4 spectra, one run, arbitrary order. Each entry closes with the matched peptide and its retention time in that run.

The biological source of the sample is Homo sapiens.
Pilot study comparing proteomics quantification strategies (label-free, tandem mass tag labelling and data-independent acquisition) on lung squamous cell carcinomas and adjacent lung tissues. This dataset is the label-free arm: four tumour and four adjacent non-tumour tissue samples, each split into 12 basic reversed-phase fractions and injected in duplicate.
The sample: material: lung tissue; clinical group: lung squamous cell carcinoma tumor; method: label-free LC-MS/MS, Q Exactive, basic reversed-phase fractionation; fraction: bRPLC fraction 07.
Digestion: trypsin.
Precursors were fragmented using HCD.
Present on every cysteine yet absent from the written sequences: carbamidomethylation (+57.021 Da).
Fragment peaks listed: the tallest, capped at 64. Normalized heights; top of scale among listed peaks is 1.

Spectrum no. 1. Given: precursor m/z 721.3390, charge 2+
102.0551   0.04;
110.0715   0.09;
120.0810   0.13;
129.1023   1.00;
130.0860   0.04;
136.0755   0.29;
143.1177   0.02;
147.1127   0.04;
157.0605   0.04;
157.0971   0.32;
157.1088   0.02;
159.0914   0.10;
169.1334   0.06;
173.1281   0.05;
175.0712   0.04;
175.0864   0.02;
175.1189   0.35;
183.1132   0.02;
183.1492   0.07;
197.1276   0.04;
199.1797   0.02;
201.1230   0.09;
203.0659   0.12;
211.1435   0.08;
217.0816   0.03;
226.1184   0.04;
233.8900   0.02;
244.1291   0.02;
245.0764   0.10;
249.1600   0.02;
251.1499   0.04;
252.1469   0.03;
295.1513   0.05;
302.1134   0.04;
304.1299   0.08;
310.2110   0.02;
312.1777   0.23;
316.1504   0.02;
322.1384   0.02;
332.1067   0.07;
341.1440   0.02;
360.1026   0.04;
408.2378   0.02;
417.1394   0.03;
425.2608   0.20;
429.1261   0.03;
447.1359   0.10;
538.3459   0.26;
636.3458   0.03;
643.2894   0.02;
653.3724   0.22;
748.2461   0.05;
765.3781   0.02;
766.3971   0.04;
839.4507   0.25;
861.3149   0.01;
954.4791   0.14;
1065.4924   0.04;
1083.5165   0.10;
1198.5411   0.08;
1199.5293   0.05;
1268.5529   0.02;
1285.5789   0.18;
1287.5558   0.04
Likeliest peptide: [+43.0058]-ISDEDWDIIHR
Estimated confidence: 0.99
Peaks accounted for:
102.0551   0.04 <imm. E>;
110.0715   0.09 <imm. H>;
120.0810   0.13 <?>;
129.1023   1.00 <a1>;
130.0860   0.04 <?>;
136.0755   0.29 <?>;
143.1177   0.02 <?>;
147.1127   0.04 <?>;
157.0605   0.04 <?>;
157.0971   0.32 <b1>;
157.1088   0.02 <y1-H2O>;
159.0914   0.10 <imm. W>;
169.1334   0.06 <?>;
173.1281   0.05 <?>;
175.0712   0.04 <int. SD-CO>;
175.0864   0.02 <?>;
175.1189   0.35 <y1>;
183.1132   0.02 <?>;
183.1492   0.07 <?>;
197.1276   0.04 <?>;
199.1797   0.02 <?>;
201.1230   0.09 <?>;
203.0659   0.12 <int. SD>;
211.1435   0.08 <?>;
217.0816   0.03 <int. DE-CO>;
226.1184   0.04 <b2-H2O>;
233.8900   0.02 <?>;
244.1291   0.02 <b2>;
245.0764   0.10 <int. DE>;
249.1600   0.02 <?>;
251.1499   0.04 <int. IH>;
252.1469   0.03 <?>;
295.1513   0.05 <y2-NH3>;
302.1134   0.04 <int. DW>;
304.1299   0.08 <?>;
310.2110   0.02 <?>;
312.1777   0.23 <y2>;
316.1504   0.02 <?>;
322.1384   0.02 <?>;
332.1067   0.07 <int. SDE>;
341.1440   0.02 <b3-H2O>;
360.1026   0.04 <int. DED>;
408.2378   0.02 <y3-NH3>;
417.1394   0.03 <int. DWD>;
425.2608   0.20 <y3>;
429.1261   0.03 <?>;
447.1359   0.10 <int. SDED>;
538.3459   0.26 <y4>;
636.3458   0.03 <y5-NH3>;
643.2894   0.02 <y10++>;
653.3724   0.22 <y5>;
748.2461   0.05 <?>;
765.3781   0.02 <?>;
766.3971   0.04 <?>;
839.4507   0.25 <y6>;
861.3149   0.01 <?>;
954.4791   0.14 <y7>;
1065.4924   0.04 <?>;
1083.5165   0.10 <y8>;
1198.5411   0.08 <y9>;
1199.5293   0.05 <?>;
1268.5529   0.02 <y10-NH3>;
1285.5789   0.18 <y10>;
1287.5558   0.04 <?>
Eluted at 46.2 min

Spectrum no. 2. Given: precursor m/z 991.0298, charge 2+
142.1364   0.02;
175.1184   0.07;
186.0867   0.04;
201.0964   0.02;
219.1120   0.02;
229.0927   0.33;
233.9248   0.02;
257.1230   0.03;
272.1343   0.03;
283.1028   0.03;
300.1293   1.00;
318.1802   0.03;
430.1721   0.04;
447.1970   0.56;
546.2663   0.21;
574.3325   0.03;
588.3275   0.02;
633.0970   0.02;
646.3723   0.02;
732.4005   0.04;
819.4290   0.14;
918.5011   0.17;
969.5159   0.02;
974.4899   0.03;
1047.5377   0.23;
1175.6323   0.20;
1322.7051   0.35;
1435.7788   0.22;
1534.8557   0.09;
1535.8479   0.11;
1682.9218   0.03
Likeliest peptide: [+43.0058]-GQAFVIFKEVSSATNALR
Estimated confidence: 0.99
Peaks accounted for:
142.1364   0.02 <?>;
175.1184   0.07 <y1>;
186.0867   0.04 <int. NA>;
201.0964   0.02 <a2>;
219.1120   0.02 <int. AF>;
229.0927   0.33 <b2>;
233.9248   0.02 <?>;
257.1230   0.03 <?>;
272.1343   0.03 <a3>;
283.1028   0.03 <b3-NH3>;
300.1293   1.00 <b3>;
318.1802   0.03 <int. AFV>;
430.1721   0.04 <b4-NH3>;
447.1970   0.56 <b4>;
546.2663   0.21 <b5>;
574.3325   0.03 <y5>;
588.3275   0.02 <y11++>;
633.0970   0.02 <?>;
646.3723   0.02 <?>;
732.4005   0.04 <y7>;
819.4290   0.14 <y8>;
918.5011   0.17 <y9>;
969.5159   0.02 <?>;
974.4899   0.03 <?>;
1047.5377   0.23 <y10>;
1175.6323   0.20 <y11>;
1322.7051   0.35 <y12>;
1435.7788   0.22 <y13>;
1534.8557   0.09 <y14>;
1535.8479   0.11 <y14 iso1>;
1682.9218   0.03 <?>
Eluted at 68.4 min

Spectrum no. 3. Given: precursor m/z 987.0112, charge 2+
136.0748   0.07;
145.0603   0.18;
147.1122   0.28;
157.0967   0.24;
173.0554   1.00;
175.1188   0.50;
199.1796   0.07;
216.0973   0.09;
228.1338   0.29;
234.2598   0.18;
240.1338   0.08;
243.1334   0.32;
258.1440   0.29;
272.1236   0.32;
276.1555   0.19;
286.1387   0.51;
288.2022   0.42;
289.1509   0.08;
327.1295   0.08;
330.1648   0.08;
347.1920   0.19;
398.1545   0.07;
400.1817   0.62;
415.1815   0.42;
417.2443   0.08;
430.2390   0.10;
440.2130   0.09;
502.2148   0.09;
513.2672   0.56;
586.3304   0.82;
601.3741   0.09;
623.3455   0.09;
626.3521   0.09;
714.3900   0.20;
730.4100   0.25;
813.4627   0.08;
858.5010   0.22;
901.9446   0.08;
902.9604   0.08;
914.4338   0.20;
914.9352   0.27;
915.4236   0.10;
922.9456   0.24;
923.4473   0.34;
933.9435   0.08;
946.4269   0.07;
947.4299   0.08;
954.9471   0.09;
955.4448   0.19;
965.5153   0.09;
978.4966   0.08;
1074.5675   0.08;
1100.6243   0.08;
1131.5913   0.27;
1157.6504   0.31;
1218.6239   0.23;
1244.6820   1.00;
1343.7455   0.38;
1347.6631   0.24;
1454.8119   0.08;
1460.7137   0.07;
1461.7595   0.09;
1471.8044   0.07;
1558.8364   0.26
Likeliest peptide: [+43.0058]-ELESQVSGLEKEAIELR
Estimated confidence: 0.99
Peaks accounted for:
136.0748   0.07 <?>;
145.0603   0.18 <a1>;
147.1122   0.28 <?>;
157.0967   0.24 <?>;
173.0554   1.00 <b1>;
175.1188   0.50 <y1>;
199.1796   0.07 <?>;
216.0973   0.09 <int. SQ>;
228.1338   0.29 <int. QV>;
234.2598   0.18 <?>;
240.1338   0.08 <?>;
243.1334   0.32 <int. LE>;
258.1440   0.29 <a2>;
272.1236   0.32 <?>;
276.1555   0.19 <?>;
286.1387   0.51 <b2>;
288.2022   0.42 <y2>;
289.1509   0.08 <?>;
327.1295   0.08 <?>;
330.1648   0.08 <int. LES>;
347.1920   0.19 <?>;
398.1545   0.07 <?>;
400.1817   0.62 <?>;
415.1815   0.42 <b3>;
417.2443   0.08 <y3>;
430.2390   0.10 <?>;
440.2130   0.09 <?>;
502.2148   0.09 <b4>;
513.2672   0.56 <?>;
586.3304   0.82 <?>;
601.3741   0.09 <?>;
623.3455   0.09 <?>;
626.3521   0.09 <?>;
714.3900   0.20 <?>;
730.4100   0.25 <y6>;
813.4627   0.08 <?>;
858.5010   0.22 <y7>;
901.9446   0.08 <?>;
902.9604   0.08 <?>;
914.4338   0.20 <?>;
914.9352   0.27 <?>;
915.4236   0.10 <?>;
922.9456   0.24 <?>;
923.4473   0.34 <?>;
933.9435   0.08 <?>;
946.4269   0.07 <?>;
947.4299   0.08 <?>;
954.9471   0.09 <?>;
955.4448   0.19 <?>;
965.5153   0.09 <?>;
978.4966   0.08 <p-NH3++>;
1074.5675   0.08 <?>;
1100.6243   0.08 <y9>;
1131.5913   0.27 <?>;
1157.6504   0.31 <y10>;
1218.6239   0.23 <?>;
1244.6820   1.00 <y11>;
1343.7455   0.38 <y12>;
1347.6631   0.24 <?>;
1454.8119   0.08 <?>;
1460.7137   0.07 <?>;
1461.7595   0.09 <?>;
1471.8044   0.07 <y13>;
1558.8364   0.26 <y14>
Eluted at 59.0 min

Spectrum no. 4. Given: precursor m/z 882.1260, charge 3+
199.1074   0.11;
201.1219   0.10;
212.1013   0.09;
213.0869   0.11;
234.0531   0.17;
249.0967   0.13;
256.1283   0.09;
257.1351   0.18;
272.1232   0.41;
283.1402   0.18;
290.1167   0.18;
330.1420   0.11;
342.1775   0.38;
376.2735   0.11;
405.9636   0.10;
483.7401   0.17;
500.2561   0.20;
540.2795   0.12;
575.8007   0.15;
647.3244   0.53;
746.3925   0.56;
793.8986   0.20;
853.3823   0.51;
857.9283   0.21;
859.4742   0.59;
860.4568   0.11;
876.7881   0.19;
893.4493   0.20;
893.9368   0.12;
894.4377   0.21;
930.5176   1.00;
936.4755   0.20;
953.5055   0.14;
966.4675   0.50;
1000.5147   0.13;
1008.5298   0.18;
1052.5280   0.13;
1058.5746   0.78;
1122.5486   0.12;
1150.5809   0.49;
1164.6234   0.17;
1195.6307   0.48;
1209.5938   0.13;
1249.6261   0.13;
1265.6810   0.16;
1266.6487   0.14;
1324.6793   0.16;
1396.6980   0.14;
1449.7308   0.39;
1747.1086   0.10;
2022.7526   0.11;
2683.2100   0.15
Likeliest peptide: [+43.0058]-GRPGPETDLLAVAEHQALVFGGGPGR
Estimated confidence: 0.99
Peaks accounted for:
199.1074   0.11 <?>;
201.1219   0.10 <?>;
212.1013   0.09 <int. GGP>;
213.0869   0.11 <?>;
234.0531   0.17 <?>;
249.0967   0.13 <?>;
256.1283   0.09 <?>;
257.1351   0.18 <b2>;
272.1232   0.41 <?>;
283.1402   0.18 <?>;
290.1167   0.18 <?>;
330.1420   0.11 <?>;
342.1775   0.38 <?>;
376.2735   0.11 <?>;
405.9636   0.10 <?>;
483.7401   0.17 <b9++>;
500.2561   0.20 <y6>;
540.2795   0.12 <b10++>;
575.8007   0.15 <b11++>;
647.3244   0.53 <y7>;
746.3925   0.56 <y8>;
793.8986   0.20 <b15++>;
853.3823   0.51 <b8>;
857.9283   0.21 <b16++>;
859.4742   0.59 <y9>;
860.4568   0.11 <?>;
876.7881   0.19 <?>;
893.4493   0.20 <b17++>;
893.9368   0.12 <?>;
894.4377   0.21 <?>;
930.5176   1.00 <y10>;
936.4755   0.20 <?>;
953.5055   0.14 <?>;
966.4675   0.50 <b9>;
1000.5147   0.13 <?>;
1008.5298   0.18 <?>;
1052.5280   0.13 <?>;
1058.5746   0.78 <y11>;
1122.5486   0.12 <?>;
1150.5809   0.49 <b11>;
1164.6234   0.17 <?>;
1195.6307   0.48 <y12>;
1209.5938   0.13 <?>;
1249.6261   0.13 <?>;
1265.6810   0.16 <?>;
1266.6487   0.14 <?>;
1324.6793   0.16 <y13>;
1396.6980   0.14 <?>;
1449.7308   0.39 <b14>;
1747.1086   0.10 <?>;
2022.7526   0.11 <?>;
2683.2100   0.15 <?>
Eluted at 58.9 min